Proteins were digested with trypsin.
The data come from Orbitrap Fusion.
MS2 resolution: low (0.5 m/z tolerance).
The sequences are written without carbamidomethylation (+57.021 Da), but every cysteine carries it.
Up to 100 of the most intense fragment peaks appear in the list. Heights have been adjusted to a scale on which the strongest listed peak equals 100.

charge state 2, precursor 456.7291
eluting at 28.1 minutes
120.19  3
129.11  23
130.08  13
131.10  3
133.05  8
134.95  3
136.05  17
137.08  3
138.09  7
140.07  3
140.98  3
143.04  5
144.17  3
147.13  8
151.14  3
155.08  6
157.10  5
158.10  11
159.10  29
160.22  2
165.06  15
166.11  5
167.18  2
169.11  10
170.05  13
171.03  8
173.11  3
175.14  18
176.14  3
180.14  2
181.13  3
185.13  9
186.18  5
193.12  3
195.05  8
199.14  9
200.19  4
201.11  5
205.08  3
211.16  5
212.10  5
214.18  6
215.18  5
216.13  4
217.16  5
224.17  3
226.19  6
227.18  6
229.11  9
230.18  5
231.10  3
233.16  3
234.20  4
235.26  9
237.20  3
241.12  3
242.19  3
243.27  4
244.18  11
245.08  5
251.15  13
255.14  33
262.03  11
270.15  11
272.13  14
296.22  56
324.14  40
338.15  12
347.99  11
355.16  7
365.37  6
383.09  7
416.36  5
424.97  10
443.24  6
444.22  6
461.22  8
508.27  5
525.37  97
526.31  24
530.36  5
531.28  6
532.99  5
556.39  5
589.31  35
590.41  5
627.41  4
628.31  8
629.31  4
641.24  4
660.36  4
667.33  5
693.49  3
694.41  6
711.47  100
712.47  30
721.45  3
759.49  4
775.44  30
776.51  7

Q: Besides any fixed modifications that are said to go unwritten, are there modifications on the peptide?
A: Yes. Modification list: oxidation on M5.

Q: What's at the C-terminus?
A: Arginine, i.e. R.

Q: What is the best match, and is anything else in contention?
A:
#1 HWGLM(+15.99)PR [fairly confident]

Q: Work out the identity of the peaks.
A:
m/z 175.14: y1
m/z 272.13: y2
m/z 589.31: y5
m/z 775.44: y6
m/z 324.14: b2
m/z 641.24: b5
m/z 157.10: y1-H2O
m/z 158.10: y1-NH3
m/z 255.14: y2-NH3
m/z 296.22: a2
m/z 159.10: W immonium
m/z 590.41: y5 isotope
m/z 776.51: y6 isotope

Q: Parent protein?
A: L-lactate 2-monooxygenase (MSMEI_3870, I7FNP4), residues 65 to 71.

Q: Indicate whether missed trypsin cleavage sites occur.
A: Zero missed sites.

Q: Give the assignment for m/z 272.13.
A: The ion y2 accounts for m/z 272.13: the last 2 residues (PR), charge 1+.

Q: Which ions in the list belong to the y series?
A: y1, y2, y5 and y6.